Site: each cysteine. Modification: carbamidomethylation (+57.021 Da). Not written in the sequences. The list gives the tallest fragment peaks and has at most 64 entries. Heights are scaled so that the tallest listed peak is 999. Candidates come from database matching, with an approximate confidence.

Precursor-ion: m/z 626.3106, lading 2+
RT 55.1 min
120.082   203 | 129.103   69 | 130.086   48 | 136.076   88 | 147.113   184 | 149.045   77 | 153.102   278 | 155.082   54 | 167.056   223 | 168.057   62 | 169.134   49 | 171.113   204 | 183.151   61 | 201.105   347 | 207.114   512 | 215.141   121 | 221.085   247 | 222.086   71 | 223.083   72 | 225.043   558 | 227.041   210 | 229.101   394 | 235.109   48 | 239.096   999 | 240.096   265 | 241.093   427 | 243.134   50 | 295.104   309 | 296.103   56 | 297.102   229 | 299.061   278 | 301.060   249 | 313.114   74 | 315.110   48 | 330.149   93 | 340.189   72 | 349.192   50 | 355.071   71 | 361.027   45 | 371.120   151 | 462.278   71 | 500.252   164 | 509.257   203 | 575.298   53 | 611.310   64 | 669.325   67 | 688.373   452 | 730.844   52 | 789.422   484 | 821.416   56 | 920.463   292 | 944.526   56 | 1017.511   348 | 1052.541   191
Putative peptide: SFPMTPEIAMK (confidence 99%)
Modifications: none | Explained intensity: 32% | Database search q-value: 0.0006 | Species: Brucella abortus | Neutral mass: 1250.607 Da | Peptide ends: one end was not made by the enzyme | Residues whose order the peaks leave open: S1-F2, P6-E7, A9-M10
Peak identities:
ion	m/z
F immonium	120.08
y1-H2O	129.10
y1-NH3	130.09
y1	147.11
a2	207.11
b2	235.11
int PMT	330.15
int PEI	340.19
y3	349.19
y4	462.28
y9-H2O²⁺	500.25
y9²⁺	509.26
y6	688.37
y7	789.42
y8	920.46
y9	1017.51

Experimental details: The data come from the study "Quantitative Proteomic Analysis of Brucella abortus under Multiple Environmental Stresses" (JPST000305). The sample was obtained from Brucella abortus. Experimental condition: strain: 104-M; material: cells. enzyme=trypsin. Measurements were performed with Q Exactive as the instrument.